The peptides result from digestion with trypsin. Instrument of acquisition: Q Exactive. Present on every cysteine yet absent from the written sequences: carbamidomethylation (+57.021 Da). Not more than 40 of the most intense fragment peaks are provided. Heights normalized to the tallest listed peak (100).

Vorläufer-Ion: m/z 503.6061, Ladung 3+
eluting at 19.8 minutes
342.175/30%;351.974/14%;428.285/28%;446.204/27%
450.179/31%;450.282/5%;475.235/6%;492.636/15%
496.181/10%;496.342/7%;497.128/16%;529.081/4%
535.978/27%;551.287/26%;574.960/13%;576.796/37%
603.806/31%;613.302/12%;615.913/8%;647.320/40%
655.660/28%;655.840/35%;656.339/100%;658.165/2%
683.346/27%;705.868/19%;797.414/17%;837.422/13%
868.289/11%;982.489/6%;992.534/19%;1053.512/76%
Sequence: VVTGVAN(+0.98)ALAHRYH
Posterior probability: 60%
Other contenders: none found
Measured neutral mass: 1507.796 Da
Fragment ions: [(342.175, "y_5++"), (475.235, "y_3+"), (576.796, "y_10++"), (647.320, "y_12-NH3++"), (655.840, "y_12++"), (683.346, "y_5+"), (982.489, "y_8+"), (1053.512, "y_9+")]